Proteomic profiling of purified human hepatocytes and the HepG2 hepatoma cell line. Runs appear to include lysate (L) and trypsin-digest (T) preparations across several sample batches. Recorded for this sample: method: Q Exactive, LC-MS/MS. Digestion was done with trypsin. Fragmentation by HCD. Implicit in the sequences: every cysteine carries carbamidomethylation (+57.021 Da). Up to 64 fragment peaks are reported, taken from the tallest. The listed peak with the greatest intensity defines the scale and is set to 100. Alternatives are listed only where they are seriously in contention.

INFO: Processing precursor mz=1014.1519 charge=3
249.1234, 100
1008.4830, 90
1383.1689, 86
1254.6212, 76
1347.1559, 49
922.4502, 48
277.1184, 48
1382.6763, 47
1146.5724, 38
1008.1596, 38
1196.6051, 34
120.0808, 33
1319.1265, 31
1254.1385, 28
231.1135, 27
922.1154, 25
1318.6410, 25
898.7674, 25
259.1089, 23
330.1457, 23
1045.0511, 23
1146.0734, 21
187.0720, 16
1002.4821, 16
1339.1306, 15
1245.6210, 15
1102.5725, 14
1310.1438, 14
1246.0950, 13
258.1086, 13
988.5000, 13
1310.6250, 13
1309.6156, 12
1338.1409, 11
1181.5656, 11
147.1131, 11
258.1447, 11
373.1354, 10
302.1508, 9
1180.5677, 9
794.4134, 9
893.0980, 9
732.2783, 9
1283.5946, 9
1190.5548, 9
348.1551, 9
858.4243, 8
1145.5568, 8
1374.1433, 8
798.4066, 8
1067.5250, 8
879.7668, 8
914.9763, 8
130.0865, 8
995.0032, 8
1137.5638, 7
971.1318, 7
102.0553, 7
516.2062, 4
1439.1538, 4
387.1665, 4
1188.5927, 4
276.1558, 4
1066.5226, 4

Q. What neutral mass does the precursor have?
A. 3039.434 Da, which is the difference m/z − 1.00728 multiplied by 3.

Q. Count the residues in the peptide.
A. 26 amino acid residues.

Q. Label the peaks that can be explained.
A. 147.1131 is y1 +K, 276.1558 is y2 +E, 988.5000 is y8, 858.4243 is y14(2+), 914.9763 is y15(2+) +L, 1045.0511 is y17(2+) +LF, 1102.5725 is y18(2+) +D, 1146.0734 is y19(2+) +S, 1196.6051 is y20(2+) +T, 1254.1385 is y21(2+) +D, 1347.1559 is y23(2+) +GE, 1382.6763 is y24(2+) +A, 922.1154 is y24(3+), 277.1184 is b2 +EF, 348.1551 is b3 +A, 1318.6410 is b23(2+), 1383.1689 is b24(2+) +E, 130.0865 is y1-NH3, 258.1447 is y2-H2O, 1137.5638 is y19-NH3(2+), 1245.6210 is y21-NH3(2+), 1310.1438 is y22-NH3(2+), 1338.1409 is y23-H2O(2+), 259.1089 is b2-H2O, 330.1457 is b3-H2O, 387.1665 is b4-H2O, 516.2062 is b5-H2O, 732.2783 is b7-H2O, 1309.6156 is b23-H2O(2+), 1374.1433 is b24-H2O(2+), 1439.1538 is b25-NH3(2+), 102.0553 is a1, 249.1234 is a2, 1008.1596 is precursor-H2O(3+), 1008.4830 is precursor-NH3(3+), 187.0720 is GE internal, 258.1086 is AGE internal, 373.1354 is AGED internal, 120.0808 is immonium F, 922.4502 is y24(3+) 13C, 1146.5724 is y19(2+) 13C

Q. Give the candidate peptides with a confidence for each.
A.
1) EFAGEDTSDLFLEEREIALRQADEEK, 99%